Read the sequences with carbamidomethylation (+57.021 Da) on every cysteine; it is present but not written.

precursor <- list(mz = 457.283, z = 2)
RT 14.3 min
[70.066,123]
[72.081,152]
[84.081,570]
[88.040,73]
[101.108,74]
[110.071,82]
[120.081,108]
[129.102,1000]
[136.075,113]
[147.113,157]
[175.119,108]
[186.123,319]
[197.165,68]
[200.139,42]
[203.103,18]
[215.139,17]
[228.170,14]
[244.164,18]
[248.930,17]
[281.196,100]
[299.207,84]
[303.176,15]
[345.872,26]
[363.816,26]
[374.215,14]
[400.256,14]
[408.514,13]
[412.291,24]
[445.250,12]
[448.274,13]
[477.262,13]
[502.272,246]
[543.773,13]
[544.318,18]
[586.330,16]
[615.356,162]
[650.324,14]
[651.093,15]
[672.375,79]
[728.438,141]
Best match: GKLIGAAQR (0.99)
Theoretical neutral mass: 912.5505 Da
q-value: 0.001
Peptide ends: one end was not made by the enzyme
Order taken from the database: G1-K2
Annotation: 84.081 immonium K-NH3, 186.123 b_2, 502.272 y_5, 615.356 y_6, 728.438 y_7, 175.119 y_1, 281.196 b_3-H2O, 299.207 b_3, 101.108 immonium K, 412.291 b_4, 303.176 y_2, 374.215 y_3, 448.274 precursor-H2O^2, 445.250 y_4

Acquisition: The peptides result from digestion with trypsin. The instrument was Q Exactive HF.